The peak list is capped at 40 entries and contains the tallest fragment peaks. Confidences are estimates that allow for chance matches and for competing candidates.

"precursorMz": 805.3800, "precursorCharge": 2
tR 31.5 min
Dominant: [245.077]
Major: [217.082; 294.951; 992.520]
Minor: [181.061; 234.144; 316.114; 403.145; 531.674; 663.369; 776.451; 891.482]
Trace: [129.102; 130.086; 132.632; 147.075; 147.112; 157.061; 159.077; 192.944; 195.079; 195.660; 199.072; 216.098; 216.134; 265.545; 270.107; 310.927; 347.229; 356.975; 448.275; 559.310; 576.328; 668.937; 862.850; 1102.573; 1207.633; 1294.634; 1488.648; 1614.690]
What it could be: {"DEASSQTDLSQTISK": "99%"}
Molecular formula: C64H108N18O30
Calculated mass: 1608.7479 Da
Cleavages seen: 12 of 14
Protein: Torsin-1A-interacting protein 1 (TOR1AIP1, Q5JTV8)
Organism: Homo sapiens
Observed mass: 1608.745 Da
Order not shown by the fragments: D1-E2, S5-Q6
Assignments: {"147.112": "y1", "234.144": "y2", "347.229": "y3", "448.275": "y4", "576.328": "y5", "663.369": "y6", "776.451": "y7", "891.482": "y8", "992.520": "y9", "1207.633": "y11", "1294.634": "y12", "245.077": "b2", "316.114": "b3", "403.145": "b4", "129.102": "y1-H2O", "130.086": "y1-NH3", "216.134": "y2-H2O", "559.310": "y5-NH3", "1102.573": "y10-H2O", "217.082": "a2", "159.077": "AS internal", "216.098": "SQ internal"}

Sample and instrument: In terms of species, the sample is from Homo sapiens. Fragment ions were generated by HCD.